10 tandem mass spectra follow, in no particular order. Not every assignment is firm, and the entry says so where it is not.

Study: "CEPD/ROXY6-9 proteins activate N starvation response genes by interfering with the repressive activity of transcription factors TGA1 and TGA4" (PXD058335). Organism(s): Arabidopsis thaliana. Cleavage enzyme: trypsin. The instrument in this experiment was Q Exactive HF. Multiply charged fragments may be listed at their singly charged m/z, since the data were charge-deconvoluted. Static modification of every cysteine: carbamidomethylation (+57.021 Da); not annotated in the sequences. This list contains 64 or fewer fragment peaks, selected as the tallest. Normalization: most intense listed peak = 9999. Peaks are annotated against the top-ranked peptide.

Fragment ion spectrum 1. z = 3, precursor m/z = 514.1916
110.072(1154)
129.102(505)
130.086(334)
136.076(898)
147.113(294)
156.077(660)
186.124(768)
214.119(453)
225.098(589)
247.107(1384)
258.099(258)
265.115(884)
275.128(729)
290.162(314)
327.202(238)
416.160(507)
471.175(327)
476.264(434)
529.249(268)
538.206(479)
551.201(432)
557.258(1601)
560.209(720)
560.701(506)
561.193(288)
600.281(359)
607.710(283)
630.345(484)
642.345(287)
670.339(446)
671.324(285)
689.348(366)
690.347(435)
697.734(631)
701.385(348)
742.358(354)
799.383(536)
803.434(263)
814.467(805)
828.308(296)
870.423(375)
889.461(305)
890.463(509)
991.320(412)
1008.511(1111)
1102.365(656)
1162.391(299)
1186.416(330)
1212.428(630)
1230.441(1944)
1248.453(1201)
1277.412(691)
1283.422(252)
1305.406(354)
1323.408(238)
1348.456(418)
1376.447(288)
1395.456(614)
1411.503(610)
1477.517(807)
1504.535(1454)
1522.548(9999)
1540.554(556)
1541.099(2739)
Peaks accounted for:
147.113  y1+ +K
538.206  y4+ +CCA
560.209  y9++
1248.453  y10+ +E
1411.503  y11+ +Y
471.175  y11+++
1323.408  b10+
129.102  y1-H2O+
130.086  y1-NH3+
1102.365  y9-NH3+
551.201  y9-H2O++
1230.441  y10-H2O+
1305.406  b10-H2O+
1376.447  b11-H2O+
265.115  a2+
1540.554  p+
136.076  immonium Y
Candidates:
1. EYEATLEECCAK, carrying a calcium ion in place of two protons (+37.947 Da) at an undetermined site (prob. 90%)

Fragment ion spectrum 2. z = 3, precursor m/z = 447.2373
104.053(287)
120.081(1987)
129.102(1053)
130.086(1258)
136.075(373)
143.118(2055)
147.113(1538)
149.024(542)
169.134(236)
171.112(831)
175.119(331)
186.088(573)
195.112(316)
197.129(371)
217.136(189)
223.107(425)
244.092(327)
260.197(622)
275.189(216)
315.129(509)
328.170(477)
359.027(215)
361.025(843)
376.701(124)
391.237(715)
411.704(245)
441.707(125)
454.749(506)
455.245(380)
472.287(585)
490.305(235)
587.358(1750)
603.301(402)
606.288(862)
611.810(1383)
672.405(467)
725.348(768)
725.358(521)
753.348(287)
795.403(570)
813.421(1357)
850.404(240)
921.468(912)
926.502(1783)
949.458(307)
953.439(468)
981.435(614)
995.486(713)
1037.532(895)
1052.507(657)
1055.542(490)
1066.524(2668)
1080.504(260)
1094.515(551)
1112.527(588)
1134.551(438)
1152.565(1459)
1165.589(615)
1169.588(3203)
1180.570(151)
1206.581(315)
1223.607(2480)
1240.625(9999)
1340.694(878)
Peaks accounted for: no ion series assigned
Candidates: unknown

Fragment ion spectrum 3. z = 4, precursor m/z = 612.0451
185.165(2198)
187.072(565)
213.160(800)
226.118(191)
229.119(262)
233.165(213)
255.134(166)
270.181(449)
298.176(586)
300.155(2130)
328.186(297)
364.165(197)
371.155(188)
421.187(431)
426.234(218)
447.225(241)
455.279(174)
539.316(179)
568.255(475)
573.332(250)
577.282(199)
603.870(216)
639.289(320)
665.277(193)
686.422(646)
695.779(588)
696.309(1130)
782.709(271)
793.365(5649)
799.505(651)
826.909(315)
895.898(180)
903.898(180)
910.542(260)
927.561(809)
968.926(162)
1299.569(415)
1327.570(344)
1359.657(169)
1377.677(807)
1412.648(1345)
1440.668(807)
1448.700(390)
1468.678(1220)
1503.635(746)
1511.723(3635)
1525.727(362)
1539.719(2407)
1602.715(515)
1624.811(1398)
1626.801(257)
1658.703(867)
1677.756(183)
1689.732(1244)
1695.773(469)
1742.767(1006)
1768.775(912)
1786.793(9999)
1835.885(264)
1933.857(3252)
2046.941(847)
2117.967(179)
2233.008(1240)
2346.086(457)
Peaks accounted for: no ion series assigned
Candidates: unassigned

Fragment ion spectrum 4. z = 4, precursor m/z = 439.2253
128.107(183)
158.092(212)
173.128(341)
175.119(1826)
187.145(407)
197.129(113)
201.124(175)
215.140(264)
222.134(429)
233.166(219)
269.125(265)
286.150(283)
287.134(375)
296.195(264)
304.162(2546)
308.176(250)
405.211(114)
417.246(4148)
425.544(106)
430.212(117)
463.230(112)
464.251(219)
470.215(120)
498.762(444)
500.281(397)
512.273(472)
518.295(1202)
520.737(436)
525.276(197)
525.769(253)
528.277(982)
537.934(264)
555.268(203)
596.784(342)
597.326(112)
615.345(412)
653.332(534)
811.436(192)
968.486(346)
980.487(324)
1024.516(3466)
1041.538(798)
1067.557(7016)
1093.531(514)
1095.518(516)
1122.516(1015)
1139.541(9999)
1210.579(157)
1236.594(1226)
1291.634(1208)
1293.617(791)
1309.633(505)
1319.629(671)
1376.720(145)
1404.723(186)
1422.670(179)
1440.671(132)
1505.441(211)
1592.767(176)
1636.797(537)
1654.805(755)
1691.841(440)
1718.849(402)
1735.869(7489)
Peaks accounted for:
175.119  y1+ +R
304.162  y2+ +E
417.246  y3+ +I
518.295  y4+ +T
615.345  y5+ +P
308.176  y5++
1293.617  y11+
1440.671  y12+ +F
1654.805  y14+ +TL
201.124  b2+ +VT
1139.541  b10+
1236.594  b11+ +P
158.092  y1-NH3+
286.150  y2-H2O+
287.134  y2-NH3+
500.281  y4-H2O+
597.326  y5-H2O+
1422.670  y12-H2O+
1636.797  y14-H2O+
296.195  b3-H2O+
1122.516  b10-NH3+
1319.629  b12-H2O+
173.128  a2+
187.145  int TL-CO
197.129  int TL-H2O
215.140  int TL
Candidates:
1. VTLFLNLANDPTIER + a calcium ion in place of two protons (+37.947 Da) (site open) (prob. 90%)

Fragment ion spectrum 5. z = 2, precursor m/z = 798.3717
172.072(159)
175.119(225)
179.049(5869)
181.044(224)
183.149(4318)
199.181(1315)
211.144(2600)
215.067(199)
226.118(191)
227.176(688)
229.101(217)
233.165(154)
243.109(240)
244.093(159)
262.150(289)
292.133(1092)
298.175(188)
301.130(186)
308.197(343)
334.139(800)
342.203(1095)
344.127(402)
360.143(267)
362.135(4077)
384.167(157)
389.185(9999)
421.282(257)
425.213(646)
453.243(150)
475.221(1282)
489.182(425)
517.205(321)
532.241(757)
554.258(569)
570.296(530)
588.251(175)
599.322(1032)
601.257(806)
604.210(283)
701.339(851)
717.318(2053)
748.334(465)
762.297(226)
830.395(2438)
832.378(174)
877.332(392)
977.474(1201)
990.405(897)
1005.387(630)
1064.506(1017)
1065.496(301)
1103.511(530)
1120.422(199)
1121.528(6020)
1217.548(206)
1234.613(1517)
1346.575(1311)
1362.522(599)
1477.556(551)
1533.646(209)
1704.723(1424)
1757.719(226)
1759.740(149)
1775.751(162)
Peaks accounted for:
175.119  y1+ +R
262.150  y2+ +S
425.213  y3+ +Y
554.258  y4+ +E
717.318  y5+ +Y
977.474  y7+ +FL
1064.506  y8+ +S
1121.528  y9+ +G
1234.613  y10+ +L
215.067  b2+ +(+27.99)-DA
362.135  b3+ +F
475.221  b4+ +L
532.241  b5+ +G
1103.511  y9-H2O+
344.127  b3-H2O+
601.257  b6-H2O+
748.334  b7-H2O+
334.139  a3+
Candidates:
1. (+27.99)-DAFLGSFLYEYSR (prob. 85%)
Modified residues: formylation on the N-terminus | Error: -1.0 ppm

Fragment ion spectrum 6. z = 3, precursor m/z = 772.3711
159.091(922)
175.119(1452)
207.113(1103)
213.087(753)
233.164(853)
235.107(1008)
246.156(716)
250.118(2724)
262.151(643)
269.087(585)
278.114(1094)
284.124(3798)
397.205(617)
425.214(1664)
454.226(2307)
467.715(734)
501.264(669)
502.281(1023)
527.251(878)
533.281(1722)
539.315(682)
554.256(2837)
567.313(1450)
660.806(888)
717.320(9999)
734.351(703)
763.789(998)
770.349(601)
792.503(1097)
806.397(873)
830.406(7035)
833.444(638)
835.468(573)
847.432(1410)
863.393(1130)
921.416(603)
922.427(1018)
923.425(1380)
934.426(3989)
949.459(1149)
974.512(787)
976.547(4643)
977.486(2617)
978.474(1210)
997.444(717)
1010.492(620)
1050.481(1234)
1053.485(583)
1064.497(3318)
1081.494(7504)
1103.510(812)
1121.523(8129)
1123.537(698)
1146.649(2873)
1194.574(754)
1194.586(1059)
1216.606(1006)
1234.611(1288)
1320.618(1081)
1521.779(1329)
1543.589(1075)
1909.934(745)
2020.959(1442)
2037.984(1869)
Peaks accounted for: no ion series assigned
Candidates: unassigned

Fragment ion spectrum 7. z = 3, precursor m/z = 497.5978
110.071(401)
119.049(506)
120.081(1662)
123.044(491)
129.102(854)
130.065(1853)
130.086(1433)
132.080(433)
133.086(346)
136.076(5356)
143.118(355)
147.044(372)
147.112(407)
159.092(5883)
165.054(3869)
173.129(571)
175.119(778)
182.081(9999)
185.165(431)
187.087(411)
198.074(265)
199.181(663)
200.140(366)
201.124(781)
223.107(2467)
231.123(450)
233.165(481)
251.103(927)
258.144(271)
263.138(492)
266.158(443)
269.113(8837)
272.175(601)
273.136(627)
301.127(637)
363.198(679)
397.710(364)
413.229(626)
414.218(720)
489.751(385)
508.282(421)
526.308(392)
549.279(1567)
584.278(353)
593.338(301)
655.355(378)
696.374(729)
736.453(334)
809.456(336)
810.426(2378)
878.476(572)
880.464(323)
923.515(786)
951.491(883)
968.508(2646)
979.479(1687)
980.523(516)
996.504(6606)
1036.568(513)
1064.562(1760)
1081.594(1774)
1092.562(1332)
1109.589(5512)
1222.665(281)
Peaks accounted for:
182.081  y1+ +Y
269.113  y2+ +S
266.158  b2+ +KH
413.229  b3+ +F
810.426  b7+
996.504  b8+ +W
1109.589  b9+ +L
1222.665  b10+ +I
655.355  b11++ +S
251.103  y2-H2O+
979.479  b8-NH3+
489.751  b8-H2O++
1092.562  b9-NH3+
968.508  a8+
1081.594  a9+
173.129  int IS-CO
201.124  int IS
273.136  int NW-CO
301.127  int NW
584.278  int PSVNW
110.071  immonium H
120.081  immonium F
136.076  immonium Y
159.092  immonium W
Candidates:
1. KHFPSVNWLISY (prob. 99%)
Modified residues: none | Error: -0.1 ppm | Peptide ends: one end was not made by the enzyme

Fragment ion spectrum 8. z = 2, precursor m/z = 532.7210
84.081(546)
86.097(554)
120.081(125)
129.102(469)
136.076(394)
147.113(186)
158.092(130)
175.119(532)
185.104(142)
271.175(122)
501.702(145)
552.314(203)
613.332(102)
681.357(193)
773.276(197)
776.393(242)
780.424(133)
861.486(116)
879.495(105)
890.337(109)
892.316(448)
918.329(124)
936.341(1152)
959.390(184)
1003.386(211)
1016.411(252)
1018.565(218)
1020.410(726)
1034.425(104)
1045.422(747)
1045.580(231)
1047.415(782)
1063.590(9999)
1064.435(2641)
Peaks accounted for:
175.119  y1+ +R
936.341  y8+
890.337  b8+
158.092  y1-NH3+
918.329  y8-H2O+
84.081  immonium K-NH3
Candidates:
1. KGGNDECER (prob. 25%)
2. STNLDWYK + a calcium ion in place of two protons (+37.947 Da) (site open) (prob. 10%)
More than one sequence is compatible with the scan.

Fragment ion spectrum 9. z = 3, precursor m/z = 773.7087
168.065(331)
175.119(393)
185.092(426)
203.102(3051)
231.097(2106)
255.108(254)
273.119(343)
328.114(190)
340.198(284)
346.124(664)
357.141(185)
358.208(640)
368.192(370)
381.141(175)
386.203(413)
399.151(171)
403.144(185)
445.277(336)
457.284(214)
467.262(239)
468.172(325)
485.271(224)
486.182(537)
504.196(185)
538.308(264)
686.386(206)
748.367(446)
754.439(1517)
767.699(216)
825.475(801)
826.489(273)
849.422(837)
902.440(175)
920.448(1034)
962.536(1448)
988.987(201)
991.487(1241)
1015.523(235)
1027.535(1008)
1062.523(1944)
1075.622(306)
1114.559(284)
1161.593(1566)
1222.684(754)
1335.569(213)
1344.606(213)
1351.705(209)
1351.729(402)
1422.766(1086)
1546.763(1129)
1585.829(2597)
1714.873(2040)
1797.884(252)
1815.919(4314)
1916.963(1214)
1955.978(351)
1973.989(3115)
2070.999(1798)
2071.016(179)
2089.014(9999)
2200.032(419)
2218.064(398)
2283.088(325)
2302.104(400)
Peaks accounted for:
175.119  y1+ +R
754.439  y4+ +PK(+226.08)K
825.475  y5+ +A
962.536  y6+ +H
1075.622  y7+ +L
538.308  y7++
1222.684  y8+ +F
1351.729  y9+ +E
1422.766  y10+ +A
1585.829  y11+ +Y
1714.873  y12+ +E
1815.919  y13+ +T
1916.963  y14+ +T
1973.989  y15+ +G
2089.014  y16+ +D
2218.064  y17+ +E
231.097  b2+ +TE
346.124  b3+ +D
403.144  b4+ +G
504.196  b5+ +T
849.422  y12-NH3++
1955.978  y15-H2O+
2070.999  y16-H2O+
2200.032  y17-H2O+
328.114  b3-H2O+
486.182  b5-H2O+
203.102  a2+
767.699  p-H2O+++
Candidates:
1. TEDGTTEYAEFLHAPK(+226.08)KR (prob. 45%)
2. TEDGTTEYAEFLHAPKK(+226.08)R (prob. 45%)
The site of the modification is ambiguous.

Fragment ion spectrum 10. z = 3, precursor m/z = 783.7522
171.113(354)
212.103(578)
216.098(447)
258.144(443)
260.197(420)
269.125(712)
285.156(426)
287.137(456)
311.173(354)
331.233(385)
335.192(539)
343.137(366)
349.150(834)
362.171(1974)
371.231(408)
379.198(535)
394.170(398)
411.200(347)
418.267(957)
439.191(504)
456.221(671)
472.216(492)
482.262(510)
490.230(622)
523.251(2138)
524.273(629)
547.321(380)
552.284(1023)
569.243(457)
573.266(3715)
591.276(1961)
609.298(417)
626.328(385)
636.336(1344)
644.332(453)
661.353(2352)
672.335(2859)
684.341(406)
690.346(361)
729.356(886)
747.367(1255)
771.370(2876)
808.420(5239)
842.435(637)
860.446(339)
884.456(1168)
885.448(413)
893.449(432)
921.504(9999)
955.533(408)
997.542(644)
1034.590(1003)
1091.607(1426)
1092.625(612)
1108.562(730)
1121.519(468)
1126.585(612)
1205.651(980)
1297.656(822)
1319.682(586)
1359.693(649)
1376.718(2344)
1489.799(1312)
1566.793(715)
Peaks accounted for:
260.197  y2+ +LK
331.233  y3+ +A
418.267  y4+ +S
661.353  y6+ +NE
808.420  y7+ +F
921.504  y8+ +L
1034.590  y9+ +I
1091.607  y10+ +G
1205.651  y11+ +N
1376.718  y13+ +GN
1489.799  y14+ +I
362.171  b3+ +(+27.99)-IYG
490.230  b4+ +Q
591.276  b5+ +T
690.346  b6+ +V
747.367  b7+ +G
860.446  b8+ +I
1359.693  y13-NH3+
287.137  b2-H2O+
472.216  b4-H2O+
573.266  b5-H2O+
672.335  b6-H2O+
729.356  b7-H2O+
842.435  b8-H2O+
955.533  b9-H2O+
1126.585  b11-H2O+
1297.656  b13-H2O+
171.113  int GI
258.144  int TVG
285.156  int IGN
343.137  int GNNG
349.150  int YGQ
371.231  int TVGI
Candidates:
1. (+27.99)-IYGQTVGIIGNNGILFNESALK (prob. 85%)
Modified residues: formylation on the N-terminus | Error: -1.2 ppm